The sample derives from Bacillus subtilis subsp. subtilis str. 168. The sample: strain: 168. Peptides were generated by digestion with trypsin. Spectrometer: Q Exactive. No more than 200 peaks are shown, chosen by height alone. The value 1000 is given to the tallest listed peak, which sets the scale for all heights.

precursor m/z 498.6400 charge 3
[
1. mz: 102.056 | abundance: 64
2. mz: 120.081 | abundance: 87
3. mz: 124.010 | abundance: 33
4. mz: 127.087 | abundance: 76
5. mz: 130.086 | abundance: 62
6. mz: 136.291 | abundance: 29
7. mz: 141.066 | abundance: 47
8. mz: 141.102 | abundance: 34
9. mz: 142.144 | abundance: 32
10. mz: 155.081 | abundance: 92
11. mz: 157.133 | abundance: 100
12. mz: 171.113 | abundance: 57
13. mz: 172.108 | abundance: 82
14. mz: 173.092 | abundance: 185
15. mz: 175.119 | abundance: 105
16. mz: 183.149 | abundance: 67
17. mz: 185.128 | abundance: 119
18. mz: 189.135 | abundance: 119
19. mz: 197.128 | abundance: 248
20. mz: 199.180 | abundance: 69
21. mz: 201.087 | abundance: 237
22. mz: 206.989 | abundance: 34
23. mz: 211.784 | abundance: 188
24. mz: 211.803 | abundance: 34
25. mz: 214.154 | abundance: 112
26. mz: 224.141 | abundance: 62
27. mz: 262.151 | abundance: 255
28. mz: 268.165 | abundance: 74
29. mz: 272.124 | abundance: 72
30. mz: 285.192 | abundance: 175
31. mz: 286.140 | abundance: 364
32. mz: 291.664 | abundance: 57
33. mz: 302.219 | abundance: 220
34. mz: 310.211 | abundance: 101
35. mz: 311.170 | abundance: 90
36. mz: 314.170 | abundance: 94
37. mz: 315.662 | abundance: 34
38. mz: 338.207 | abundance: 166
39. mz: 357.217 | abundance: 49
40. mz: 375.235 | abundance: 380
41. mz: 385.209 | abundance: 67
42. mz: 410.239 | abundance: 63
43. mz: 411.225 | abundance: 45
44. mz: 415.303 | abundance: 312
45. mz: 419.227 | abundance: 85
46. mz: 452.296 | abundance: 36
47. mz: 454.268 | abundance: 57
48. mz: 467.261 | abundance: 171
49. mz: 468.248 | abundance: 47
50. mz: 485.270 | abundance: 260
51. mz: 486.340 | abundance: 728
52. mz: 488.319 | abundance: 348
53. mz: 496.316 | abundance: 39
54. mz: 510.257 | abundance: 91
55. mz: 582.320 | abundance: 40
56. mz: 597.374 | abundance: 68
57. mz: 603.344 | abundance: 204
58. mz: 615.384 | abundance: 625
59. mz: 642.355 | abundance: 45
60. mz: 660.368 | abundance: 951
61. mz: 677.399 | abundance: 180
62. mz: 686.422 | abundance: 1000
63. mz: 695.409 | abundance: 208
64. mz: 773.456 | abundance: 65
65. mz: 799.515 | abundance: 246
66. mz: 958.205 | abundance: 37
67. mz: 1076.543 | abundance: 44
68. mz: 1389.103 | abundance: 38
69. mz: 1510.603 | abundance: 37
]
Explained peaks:
y1: 189.135
y2: 302.219
y3: 415.303
y4: 486.340
y5: 615.384
y6: 686.422
b5: 485.270
b6: 582.320
b7: 695.409
y1-NH3: 172.108
y2-NH3: 285.192
y5-H2O: 597.374
y9-H2O(2+): 496.316
b2-H2O: 224.141
b3-H2O: 311.170
b4-H2O: 410.239
b4-NH3: 411.225
b5-H2O: 467.261
b5-NH3: 468.248
b7-H2O: 677.399
a2: 214.154
int. GP-CO: 127.087
int. GP: 155.081
int. LA-CO: 157.133
int. AE-CO: 173.092
int. LA: 185.128
int. AE: 201.087
int. GPL: 268.165
int. AEA: 272.124
int. LAE: 314.170
int. LAEA: 385.209
imm. E: 102.056
Proposed sequence: QLSVGPLLAEAIIR[Methyl] (0.90)
Chemical formula: C68H120N18O19
Theoretical neutral mass: 1492.8977 Da
Precursor error: +0.3 ppm
Intensity explained: 55%
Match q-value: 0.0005
Source protein: Ribose-phosphate pyrophosphokinase (prs, P14193)
Protein positions: 292-305
Taxon: Bacillus subtilis
Observed mass: 1492.898 Da
Order not fixed by the main ion series: Q1-G5